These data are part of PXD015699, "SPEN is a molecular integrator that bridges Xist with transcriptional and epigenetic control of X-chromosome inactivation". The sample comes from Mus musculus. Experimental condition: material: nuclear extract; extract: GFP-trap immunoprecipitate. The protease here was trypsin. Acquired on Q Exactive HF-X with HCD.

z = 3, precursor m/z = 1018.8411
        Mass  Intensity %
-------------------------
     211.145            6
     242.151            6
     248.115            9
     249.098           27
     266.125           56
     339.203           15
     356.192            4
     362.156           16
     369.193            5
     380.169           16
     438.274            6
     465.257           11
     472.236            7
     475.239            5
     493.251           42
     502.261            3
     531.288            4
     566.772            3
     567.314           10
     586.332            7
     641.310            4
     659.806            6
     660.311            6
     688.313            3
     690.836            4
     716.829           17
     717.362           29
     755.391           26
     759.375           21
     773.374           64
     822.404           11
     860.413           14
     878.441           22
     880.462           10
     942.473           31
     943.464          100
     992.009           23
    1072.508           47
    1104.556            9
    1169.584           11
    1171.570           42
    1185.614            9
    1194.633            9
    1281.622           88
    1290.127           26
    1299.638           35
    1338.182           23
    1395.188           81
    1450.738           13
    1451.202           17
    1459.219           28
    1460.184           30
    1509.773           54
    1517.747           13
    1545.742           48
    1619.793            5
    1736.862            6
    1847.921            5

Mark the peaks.
y4	531.288
y5	717.362
y7	943.464
y7^2	472.236
y8	1072.508
y9	1171.570
y10	1299.638
y12	1509.773
y12^2	755.391
y19^2	1104.556
y22^2	1281.622
y23^2	1338.182
y24^2	1395.188
y25^2	1459.219
b2	266.125
b3	380.169
b4	493.251
b8^2	502.261
b9^2	566.772
b11^2	659.806
b12^2	688.313
b13^2	716.829
b14	1545.742
b14^2	773.374
b16^2	878.441
b17^2	942.473
b18^2	992.009
b21^2	1169.584
y10-H2O^2	641.310
y16-H2O	1847.921
y25-NH3^2	1450.738
b2-H2O	248.115
b2-NH3	249.098
b3-H2O	362.156
b4-H2O	475.239
a4	465.257
a14	1517.747
internal-LP	211.145
internal-LQ	242.151
internal-LPQ	339.203
internal-QNL	356.192
internal-PLQV	438.274
internal-PLQVE	567.314
b11^2+i	660.311

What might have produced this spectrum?
- HQNLPQEREGEGGLPLQVEPEWRNEL: firm